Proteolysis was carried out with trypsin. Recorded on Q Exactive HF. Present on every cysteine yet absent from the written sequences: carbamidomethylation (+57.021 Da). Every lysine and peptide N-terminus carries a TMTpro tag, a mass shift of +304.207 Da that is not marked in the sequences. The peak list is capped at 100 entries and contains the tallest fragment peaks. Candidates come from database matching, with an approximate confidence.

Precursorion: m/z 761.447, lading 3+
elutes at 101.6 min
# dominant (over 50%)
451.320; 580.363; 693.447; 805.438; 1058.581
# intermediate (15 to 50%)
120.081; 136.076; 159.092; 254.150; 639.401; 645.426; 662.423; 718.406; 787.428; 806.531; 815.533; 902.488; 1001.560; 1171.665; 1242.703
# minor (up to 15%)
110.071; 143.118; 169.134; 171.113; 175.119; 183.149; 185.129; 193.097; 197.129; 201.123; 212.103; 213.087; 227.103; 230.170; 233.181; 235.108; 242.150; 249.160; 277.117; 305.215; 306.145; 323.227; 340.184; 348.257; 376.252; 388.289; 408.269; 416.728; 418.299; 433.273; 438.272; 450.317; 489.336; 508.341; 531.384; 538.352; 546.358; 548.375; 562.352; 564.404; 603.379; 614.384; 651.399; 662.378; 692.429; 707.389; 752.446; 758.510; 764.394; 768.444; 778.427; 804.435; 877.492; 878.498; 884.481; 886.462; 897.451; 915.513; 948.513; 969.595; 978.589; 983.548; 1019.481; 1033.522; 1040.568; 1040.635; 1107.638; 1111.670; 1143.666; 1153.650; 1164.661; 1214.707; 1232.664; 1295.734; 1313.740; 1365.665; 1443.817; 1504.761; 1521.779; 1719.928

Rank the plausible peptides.
ALNDSPVGLAAYILEK
How sure: 0.99

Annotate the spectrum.
136.076 Imm-Y; 143.118 GL-CO internal; 169.134 PV-CO internal; 171.113 GL internal; 185.129 LA internal; 197.129 PV internal; 235.108 AY internal; 242.150 GLA internal; 254.150 PVG internal; 305.215 tag ion; 306.145 AAY internal; 348.257 a1; 376.252 b1; 438.272 PVGLA internal; 451.320 y1; 489.336 b2; 562.352 y2-H2O; 580.363 y2; 603.379 b3; 693.447 y3; 718.406 b4; 787.428 b5-H2O; 805.438 b5; 806.531 y4; 884.481 b6-H2O; 902.488 b6; 969.595 y5; 983.548 b7-H2O; 1001.560 b7; 1040.568 b8-H2O; 1040.635 y6; 1058.581 b8; 1111.670 y7; 1143.666 a9; 1153.650 b9-H2O; 1171.665 b9; 1214.707 a10; 1242.703 b10; 1295.734 b11-H2O; 1313.740 b11

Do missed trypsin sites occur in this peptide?
Zero.

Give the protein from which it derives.
Epoxide hydrolase 1 (Ephx1, P07687), residues 313 to 328.

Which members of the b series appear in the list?
b1, b2, b3, b4, b5, b6, b7, b8, b9, b10 and b11.